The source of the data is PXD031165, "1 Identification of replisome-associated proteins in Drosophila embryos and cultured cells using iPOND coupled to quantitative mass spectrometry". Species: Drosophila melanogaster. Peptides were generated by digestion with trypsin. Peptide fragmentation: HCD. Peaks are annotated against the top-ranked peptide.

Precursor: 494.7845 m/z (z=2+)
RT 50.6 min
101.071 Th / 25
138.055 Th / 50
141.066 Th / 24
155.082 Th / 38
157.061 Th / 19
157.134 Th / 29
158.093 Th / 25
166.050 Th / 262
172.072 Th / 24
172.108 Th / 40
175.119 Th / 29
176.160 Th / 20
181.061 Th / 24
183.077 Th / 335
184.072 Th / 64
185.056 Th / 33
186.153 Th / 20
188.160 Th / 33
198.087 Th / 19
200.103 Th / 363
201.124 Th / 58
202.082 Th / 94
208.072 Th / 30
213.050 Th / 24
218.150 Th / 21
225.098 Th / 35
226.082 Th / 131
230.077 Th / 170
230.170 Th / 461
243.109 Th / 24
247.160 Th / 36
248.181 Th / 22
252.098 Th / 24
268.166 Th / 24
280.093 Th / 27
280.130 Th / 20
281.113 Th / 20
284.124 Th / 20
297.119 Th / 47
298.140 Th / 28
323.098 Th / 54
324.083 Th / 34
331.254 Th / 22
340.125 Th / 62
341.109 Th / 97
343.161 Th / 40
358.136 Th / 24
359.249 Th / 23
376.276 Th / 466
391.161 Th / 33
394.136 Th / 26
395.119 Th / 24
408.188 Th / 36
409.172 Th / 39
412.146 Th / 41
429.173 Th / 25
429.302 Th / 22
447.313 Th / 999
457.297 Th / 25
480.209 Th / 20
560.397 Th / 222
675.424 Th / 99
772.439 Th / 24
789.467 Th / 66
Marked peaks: immonium Q 101.071 | a2 172.108 | b2-17 183.077 | b2 200.103 | internal-ND-28 202.082 | internal-ND 230.077 | intact tag 230.170 | internal-QN 243.109 | b3-17 297.119 | internal-NDI 343.161 | internal-QND 358.136 | y1-17 359.249 | y1 376.276 | b4-17 412.146 | b4 429.173 | y2-18 429.302 | y2 447.313 | y3 560.397 | y4 675.424 | y5-17 772.439 | y5 789.467
Matches:
- AQNDIAK(tmt)	confident, 99%
Formula: C39[13C]4H74N11[15N]O14
Calculated mass: 987.5552 Da
Precursor error: -0.8 ppm
Intensity explained: 68%
Bonds covered: 5 of 6
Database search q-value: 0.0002
Organism: Drosophila melanogaster